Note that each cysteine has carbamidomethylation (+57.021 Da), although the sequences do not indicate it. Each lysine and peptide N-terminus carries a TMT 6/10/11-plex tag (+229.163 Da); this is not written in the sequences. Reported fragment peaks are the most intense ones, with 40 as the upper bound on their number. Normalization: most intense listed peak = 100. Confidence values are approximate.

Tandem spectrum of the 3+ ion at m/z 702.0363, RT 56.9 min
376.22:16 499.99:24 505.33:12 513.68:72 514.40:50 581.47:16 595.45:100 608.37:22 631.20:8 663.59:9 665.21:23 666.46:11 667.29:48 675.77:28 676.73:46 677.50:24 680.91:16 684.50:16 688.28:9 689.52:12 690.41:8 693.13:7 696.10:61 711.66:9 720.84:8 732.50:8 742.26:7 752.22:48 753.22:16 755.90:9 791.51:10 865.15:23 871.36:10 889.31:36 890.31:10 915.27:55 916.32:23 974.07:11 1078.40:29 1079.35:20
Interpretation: VALAGTFHYYSCEK - very strong
Mods: only the fixed ones
Source protein: Sterol-4-alpha-carboxylate 3-dehydrogenase, decarboxylating (Nsdhl, Q9R1J0)
Residues: 318-331
Neutral mass: 2103.087 Da
Residues the ladder does not order: V1-G5
Ion assignments: 376.22 -> y1+, 505.33 -> y2+, 513.68 -> b8++, 595.45 -> b9++, 608.37 -> y7++, 665.21 -> y3+, 676.73 -> b10++, 696.10 -> precursor-H2O+++, 720.84 -> b11++, 732.50 -> y9++, 742.26 -> b6+, 752.22 -> y4+, 753.22 -> y4+ isotope, 791.51 -> b12-H2O++, 865.15 -> b13++, 871.36 -> b7-H2O+, 889.31 -> b7+, 890.31 -> b7+ isotope, 915.27 -> y5+, 916.32 -> y5+ isotope, 1078.40 -> y6+, 1079.35 -> y6+ isotope

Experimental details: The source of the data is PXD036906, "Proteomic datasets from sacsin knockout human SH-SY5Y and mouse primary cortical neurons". The sample was sourced from Mus musculus. The protease used was trypsin. Fragmentation: CID. Fragments were measured at unit resolution, so match them within 0.5 m/z.